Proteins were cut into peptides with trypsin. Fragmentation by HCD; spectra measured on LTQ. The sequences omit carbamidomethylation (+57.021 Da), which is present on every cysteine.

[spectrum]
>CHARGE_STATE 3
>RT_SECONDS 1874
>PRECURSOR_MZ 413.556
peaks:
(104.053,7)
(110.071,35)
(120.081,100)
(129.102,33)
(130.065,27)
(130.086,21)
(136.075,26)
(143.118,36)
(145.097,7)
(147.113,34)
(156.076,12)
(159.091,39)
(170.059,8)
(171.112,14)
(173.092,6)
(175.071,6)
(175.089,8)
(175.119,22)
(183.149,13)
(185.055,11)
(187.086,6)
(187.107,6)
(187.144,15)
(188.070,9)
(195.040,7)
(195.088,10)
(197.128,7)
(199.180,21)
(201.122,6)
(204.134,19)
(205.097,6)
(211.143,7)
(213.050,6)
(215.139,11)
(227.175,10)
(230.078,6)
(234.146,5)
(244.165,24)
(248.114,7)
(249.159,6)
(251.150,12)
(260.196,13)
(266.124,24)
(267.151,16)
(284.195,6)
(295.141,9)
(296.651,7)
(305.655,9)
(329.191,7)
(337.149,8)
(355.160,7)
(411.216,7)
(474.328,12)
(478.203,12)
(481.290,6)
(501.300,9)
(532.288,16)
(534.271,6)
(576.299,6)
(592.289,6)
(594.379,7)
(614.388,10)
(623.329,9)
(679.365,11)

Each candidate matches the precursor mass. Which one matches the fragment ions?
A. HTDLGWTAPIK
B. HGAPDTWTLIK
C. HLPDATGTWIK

HGAPDTWTLIK (B).

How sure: near certain, 99%
Assignments: immonium H 110.071; y1-H2O 129.102; y1-NH3 130.086; y1 147.113; immonium W 159.091; y3++ 187.144; b2 195.088; b3-H2O 248.114; y2 260.196; b3 266.124; y4 474.328; b5 478.203